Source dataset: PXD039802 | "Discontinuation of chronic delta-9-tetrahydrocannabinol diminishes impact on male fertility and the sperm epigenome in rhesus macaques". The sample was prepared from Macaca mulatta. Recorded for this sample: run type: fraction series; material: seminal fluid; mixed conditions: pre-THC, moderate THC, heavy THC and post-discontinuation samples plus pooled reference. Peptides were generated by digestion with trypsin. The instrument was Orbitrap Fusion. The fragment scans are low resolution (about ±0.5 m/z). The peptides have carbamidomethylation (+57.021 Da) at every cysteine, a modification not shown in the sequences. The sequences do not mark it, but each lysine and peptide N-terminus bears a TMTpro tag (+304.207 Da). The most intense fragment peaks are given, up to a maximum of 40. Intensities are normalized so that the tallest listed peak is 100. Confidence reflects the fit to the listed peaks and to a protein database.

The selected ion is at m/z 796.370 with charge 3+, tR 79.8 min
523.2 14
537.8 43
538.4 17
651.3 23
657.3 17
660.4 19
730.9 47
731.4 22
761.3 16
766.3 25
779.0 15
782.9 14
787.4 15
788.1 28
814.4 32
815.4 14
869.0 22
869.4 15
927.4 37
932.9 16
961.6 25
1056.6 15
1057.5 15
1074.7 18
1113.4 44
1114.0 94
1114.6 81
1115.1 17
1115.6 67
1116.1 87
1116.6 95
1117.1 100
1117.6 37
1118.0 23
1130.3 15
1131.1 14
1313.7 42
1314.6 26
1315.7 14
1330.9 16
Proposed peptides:
  SREPWNPCELYQGMCR | fairly confident
Chemical formula: C95[13C]7H156N28[15N]2O30S3
Monoisotopic mass: 2386.0941 Da
Share of listed intensity explained: 33%
Protein: Beta-defensin (DEFB116, F7CK84)
Location: 33-48
Neutral mass: 2386.088 Da
Order taken from the database: S1-N6, P7-E9, M14-R16
Annotation: y4 523.2; y5 651.3; y6 814.4; y7 927.4; y10 1313.7; y10++ 657.3; b6 1074.7; b6++ 537.8; b9++ 730.9; b10++ 787.4; b11++ 869.0; b12++ 932.9; b13++ 961.6; b3-NH3 660.4; y8 or b6-H2O 1056.6; y6 iso1 815.4; y10 iso1 1314.6